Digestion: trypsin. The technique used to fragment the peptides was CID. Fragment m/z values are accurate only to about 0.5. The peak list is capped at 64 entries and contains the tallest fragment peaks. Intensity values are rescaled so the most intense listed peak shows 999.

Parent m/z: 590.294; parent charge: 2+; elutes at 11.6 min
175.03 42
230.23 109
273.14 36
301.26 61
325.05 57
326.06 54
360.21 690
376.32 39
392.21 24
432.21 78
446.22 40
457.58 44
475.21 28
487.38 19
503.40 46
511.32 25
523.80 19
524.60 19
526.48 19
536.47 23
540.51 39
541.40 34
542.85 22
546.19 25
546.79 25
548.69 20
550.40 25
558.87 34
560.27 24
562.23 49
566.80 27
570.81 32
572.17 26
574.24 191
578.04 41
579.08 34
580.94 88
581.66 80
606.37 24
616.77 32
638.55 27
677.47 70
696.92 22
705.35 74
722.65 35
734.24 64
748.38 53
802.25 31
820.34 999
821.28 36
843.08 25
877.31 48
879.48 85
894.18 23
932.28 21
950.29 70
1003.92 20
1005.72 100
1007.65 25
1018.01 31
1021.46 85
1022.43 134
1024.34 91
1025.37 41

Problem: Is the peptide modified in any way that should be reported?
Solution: Yes, the peptide bears a TMT 6/10/11-plex tag on the N-terminus.

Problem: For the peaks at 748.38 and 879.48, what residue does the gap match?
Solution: The gap equals 131.10 and corresponds to methionine (M), which has a residue mass of 131.04.

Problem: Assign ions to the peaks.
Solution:
y1 +R	175.03
y3 +GQ	360.21
y5 +MD	606.37
y7 +AA	748.38
y8 +M	879.48
b1 +(+229.16)-A	301.26
b2 +M	432.21
b3 +A	503.40
b4 +A	574.24
b5 +M	705.35
b6 +D	820.34
b7 +G	877.31
b8 +Q	1005.72
a1	273.14
b6 13C	821.28

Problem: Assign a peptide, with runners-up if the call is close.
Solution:
* (+229.16)-AMAAMDGQR (confidence 99%)